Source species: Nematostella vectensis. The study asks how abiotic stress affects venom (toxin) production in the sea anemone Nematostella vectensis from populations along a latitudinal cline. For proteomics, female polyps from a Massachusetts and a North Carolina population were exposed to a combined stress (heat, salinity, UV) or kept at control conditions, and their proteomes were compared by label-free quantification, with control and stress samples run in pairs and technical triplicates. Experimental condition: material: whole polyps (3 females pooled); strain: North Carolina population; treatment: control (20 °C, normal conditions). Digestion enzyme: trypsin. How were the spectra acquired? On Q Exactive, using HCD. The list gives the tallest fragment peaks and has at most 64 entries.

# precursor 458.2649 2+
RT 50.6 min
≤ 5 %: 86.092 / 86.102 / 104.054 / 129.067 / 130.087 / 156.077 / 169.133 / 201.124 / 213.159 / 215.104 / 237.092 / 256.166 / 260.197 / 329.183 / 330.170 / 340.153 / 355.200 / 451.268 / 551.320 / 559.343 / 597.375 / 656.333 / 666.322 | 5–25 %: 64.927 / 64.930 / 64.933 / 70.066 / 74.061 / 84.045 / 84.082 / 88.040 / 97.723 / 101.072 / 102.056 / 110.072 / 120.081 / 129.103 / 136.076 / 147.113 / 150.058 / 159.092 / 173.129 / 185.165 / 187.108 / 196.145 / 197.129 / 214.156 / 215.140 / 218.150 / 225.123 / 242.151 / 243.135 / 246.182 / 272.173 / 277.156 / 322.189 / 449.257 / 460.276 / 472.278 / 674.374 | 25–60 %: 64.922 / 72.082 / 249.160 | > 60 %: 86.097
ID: QIDVLEAK (prob. 99%)
Modified residues: none | Elemental formula: C40H70N10O14 | Monoisotopic mass: 914.5073 Da | Precursor error: +8.7 ppm | Matched intensity: 45% | Cleavages seen: 5 of 7 | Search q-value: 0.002 | From protein: Uncharacterized protein (NEMVEDRAFT_v1g233699, A7SXL2) | Measured neutral mass: 914.515 Da | Termini: one end was not made by the enzyme
Marked peaks:
| m/z | ion |
|---|---|
| 72.082 | imm V |
| 84.045 | imm E-H2O |
| 84.082 | imm K-NH3 |
| 86.097 | imm L/I |
| 88.040 | imm D |
| 101.072 | a1 |
| 102.056 | imm E |
| 129.103 | y1-H2O |
| 130.087 | y1-NH3 |
| 147.113 | y1 |
| 201.124 | y2-NH3 |
| 214.156 | a2 |
| 218.150 | y2 |
| 225.123 | b2-NH3 |
| 242.151 | b2 |
| 329.183 | a3 |
| 330.170 | y3-NH3 |
| 340.153 | b3-NH3 |
| 449.257 | p-H2O++ |
| 460.276 | y4 |
| 551.320 | b5-H2O |
| 559.343 | y5 |
| 674.374 | y6 |